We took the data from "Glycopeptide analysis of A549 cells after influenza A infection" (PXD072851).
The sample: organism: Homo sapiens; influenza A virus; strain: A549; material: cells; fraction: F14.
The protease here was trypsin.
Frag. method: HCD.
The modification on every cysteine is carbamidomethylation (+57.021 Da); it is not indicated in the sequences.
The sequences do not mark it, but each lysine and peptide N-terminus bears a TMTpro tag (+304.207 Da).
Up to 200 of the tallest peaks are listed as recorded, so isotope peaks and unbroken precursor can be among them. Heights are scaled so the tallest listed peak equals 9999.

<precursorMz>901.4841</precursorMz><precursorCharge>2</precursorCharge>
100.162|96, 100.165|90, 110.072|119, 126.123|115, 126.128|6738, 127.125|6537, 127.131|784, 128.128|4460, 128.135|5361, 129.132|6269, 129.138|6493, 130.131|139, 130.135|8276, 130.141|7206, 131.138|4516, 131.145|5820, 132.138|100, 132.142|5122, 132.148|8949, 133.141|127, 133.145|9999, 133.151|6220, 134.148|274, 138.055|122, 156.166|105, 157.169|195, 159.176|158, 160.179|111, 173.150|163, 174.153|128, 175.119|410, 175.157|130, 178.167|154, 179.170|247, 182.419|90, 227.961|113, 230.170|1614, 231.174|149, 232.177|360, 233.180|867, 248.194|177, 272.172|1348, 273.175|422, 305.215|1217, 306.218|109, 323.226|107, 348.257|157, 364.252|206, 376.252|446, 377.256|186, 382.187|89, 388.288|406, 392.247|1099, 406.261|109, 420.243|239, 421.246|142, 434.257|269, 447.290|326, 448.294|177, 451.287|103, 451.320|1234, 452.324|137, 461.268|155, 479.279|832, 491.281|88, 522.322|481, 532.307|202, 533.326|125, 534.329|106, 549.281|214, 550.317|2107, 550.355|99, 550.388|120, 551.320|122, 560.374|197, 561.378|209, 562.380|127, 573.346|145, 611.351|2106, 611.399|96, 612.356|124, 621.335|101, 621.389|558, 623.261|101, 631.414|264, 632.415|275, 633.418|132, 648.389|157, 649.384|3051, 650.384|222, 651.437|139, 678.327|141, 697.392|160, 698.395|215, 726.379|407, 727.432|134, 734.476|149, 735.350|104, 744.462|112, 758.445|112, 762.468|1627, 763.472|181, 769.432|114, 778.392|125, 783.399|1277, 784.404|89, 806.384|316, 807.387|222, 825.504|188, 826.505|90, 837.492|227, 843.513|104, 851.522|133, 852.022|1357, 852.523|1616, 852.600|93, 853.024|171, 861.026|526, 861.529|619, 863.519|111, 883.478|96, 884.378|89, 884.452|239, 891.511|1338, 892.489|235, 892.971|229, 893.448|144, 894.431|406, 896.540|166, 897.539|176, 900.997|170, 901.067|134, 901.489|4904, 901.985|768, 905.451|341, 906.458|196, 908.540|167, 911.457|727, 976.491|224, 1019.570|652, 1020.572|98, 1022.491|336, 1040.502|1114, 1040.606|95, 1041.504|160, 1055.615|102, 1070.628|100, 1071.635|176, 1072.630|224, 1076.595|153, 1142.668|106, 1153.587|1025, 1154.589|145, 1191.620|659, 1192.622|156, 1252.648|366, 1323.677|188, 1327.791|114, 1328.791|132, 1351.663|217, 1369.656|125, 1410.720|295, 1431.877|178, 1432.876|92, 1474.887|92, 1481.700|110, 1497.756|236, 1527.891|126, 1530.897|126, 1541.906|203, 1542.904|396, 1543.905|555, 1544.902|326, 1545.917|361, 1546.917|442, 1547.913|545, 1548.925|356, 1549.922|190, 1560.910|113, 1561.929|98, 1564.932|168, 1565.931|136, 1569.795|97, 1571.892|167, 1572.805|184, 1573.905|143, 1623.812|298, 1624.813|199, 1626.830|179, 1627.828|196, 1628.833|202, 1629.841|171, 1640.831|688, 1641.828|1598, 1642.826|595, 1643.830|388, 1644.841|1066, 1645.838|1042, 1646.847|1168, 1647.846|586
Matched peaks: y1 451.320, y2 611.351, y3 726.379, y4 783.399, y5 911.457, y6 1040.502, y7 1153.587, y8 1252.648, y10 1410.720, b1 392.247, b2 479.279, b3 550.317, b4 649.384, b5 762.468, b6 891.511, b7 1019.570, b8 1076.595, b9 1191.620, y5-H2O 893.448, y5-NH3 894.431, y6-H2O 1022.491, b2-H2O 461.268, b3-H2O 532.307, b5-H2O 744.462, a1 364.252, a2 451.287, a3 522.322, a4 621.389, a5 734.476, a6 863.519, prec-NH3^2+ 892.971, prec^2+ 901.489, whole tag 305.215, reporter 126.123, reporter 126.128, reporter 127.125, reporter 127.131, reporter 128.128, reporter 128.135, reporter 129.132, reporter 129.138, reporter 130.131, reporter 130.135, reporter 130.141, reporter 131.138, reporter 131.145, reporter 132.138, reporter 132.142, reporter 132.148, reporter 133.141, reporter 133.145, reporter 133.151, reporter 134.148, whole tag iso1 306.218, y1 iso1 452.324, b3 iso1 551.320, y2 iso1 612.356, b4 iso1 650.384, b5 iso1 763.472, y4 iso1 784.404, prec^2+ iso1 901.985, b7 iso1 1020.572, y6 iso1 1041.504, y7 iso1 1154.589, b9 iso1 1192.622
Assignment: SSAVIEQGDCK, probability 99%
PTMs: only the fixed ones
Theoretical neutral mass: 1800.9537 Da
Precursor error: -0.0 ppm
Intensity explained: 77%
Bond coverage: 10 of 10
Species: Homo sapiens
Neutral mass: 1800.954 Da
Residues the ladder does not order: none